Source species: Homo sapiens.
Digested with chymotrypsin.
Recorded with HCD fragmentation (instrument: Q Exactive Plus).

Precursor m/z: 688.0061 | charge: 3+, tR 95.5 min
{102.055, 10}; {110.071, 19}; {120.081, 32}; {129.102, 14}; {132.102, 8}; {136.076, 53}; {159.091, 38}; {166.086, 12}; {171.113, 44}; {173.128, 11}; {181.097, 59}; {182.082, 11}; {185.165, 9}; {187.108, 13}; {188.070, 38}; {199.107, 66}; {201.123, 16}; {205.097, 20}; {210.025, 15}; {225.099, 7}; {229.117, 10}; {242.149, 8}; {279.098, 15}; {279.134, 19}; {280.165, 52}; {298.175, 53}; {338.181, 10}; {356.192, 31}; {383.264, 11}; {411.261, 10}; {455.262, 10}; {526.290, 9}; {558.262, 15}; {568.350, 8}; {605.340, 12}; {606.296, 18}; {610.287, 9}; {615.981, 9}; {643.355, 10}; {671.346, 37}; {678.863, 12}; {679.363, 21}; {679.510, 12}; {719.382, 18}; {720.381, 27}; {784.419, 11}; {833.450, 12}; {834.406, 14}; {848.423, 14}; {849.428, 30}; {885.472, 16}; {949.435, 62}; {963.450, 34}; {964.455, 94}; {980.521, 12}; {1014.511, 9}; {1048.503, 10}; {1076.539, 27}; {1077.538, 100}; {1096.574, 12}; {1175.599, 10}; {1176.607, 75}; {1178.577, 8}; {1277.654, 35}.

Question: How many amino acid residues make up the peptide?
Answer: Residue count: 18.

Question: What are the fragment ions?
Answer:
102.055	imm E
110.071	imm H
132.102	y1
136.076	imm Y
201.123	y2-H2O
338.181	y3-H2O
356.192	y3
455.262	y4
558.262	b5
568.350	y5
643.355	a6
671.346	b6
784.419	y7
834.406	b7
885.472	y8
949.435	b8
1014.511	y9
1048.503	b9

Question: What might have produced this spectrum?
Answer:
  DRTANLYDVETSELVHSL, probability 99%

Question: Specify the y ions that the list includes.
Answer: y1, y3, y4, y5, y7, y8 and y9.

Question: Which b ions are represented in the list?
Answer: b5, b6, b7, b8 and b9.

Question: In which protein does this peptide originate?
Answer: WD repeat-containing protein 37 (WDR37, Q9Y2I8), residues 302 to 319.